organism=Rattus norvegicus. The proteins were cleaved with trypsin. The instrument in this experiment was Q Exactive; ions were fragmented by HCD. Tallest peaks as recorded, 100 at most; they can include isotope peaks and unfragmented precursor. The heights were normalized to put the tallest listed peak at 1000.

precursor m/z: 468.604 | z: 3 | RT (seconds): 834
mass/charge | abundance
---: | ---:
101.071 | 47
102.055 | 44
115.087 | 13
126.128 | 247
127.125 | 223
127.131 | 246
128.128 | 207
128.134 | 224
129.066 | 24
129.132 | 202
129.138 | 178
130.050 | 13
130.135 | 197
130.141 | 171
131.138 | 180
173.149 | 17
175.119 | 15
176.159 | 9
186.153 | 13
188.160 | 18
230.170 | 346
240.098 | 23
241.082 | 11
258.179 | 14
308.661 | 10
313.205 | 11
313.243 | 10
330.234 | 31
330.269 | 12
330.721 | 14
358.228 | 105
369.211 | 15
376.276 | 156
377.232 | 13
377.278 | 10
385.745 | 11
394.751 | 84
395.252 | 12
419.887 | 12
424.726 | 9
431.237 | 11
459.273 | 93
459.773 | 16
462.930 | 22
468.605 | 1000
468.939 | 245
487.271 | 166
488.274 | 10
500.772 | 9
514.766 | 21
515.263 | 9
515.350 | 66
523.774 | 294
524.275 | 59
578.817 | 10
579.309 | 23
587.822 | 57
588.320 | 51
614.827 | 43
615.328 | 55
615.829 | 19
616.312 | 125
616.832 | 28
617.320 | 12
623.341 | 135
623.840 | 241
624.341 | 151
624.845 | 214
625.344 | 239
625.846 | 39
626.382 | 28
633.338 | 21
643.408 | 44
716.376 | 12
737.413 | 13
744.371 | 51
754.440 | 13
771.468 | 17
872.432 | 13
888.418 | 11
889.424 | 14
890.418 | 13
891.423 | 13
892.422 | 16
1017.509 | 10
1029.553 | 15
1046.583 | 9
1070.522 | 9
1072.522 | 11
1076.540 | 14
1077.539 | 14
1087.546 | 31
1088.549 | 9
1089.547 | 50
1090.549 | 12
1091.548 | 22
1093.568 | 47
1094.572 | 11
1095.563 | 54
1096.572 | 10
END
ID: (tmt)-QEEQQRK(tmt)
Chance of being right: 0.99
Formula: C53[13C]8H104N16[15N]2O19
Share of listed intensity explained: 67%
Backbone bonds with an ion: 6 of 6
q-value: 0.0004
From protein: Ribosome-binding protein 1 (Rrbp1, F1M853)
Location: 897-903
Organism: Rattus norvegicus
Observed mass: 1402.790 Da
What each peak is: y1 at 376.276; y3++ at 330.721; y4++ at 394.751; y5++ at 459.273; y6 at 1046.583; b1 at 358.228; b2 at 487.271; b3 at 616.312; b4 at 744.371; b5 at 872.432; b6++ at 514.766; y2-NH3 at 515.350; y2-NH3++ at 258.179; y3-NH3 at 643.408; y4-NH3 at 771.468; y6-NH3 at 1029.553; a1 at 330.234; a4 at 716.376; precursor-NH3+++ at 462.930; precursor+++ at 468.605; imm. Q at 101.071; imm. E at 102.055; cleaved tag at 230.170; reporter at 126.128; reporter at 127.125; reporter at 127.131; reporter at 128.128; reporter at 128.134; reporter at 129.132; reporter at 129.138; reporter at 130.135; reporter at 130.141; reporter at 131.138; y1 M+1 at 377.278; y4++ M+1 at 395.252; y5++ M+1 at 459.773; precursor+++ M+1 at 468.939; b2 M+1 at 488.274; b6++ M+1 at 515.263; b3 M+1 at 617.320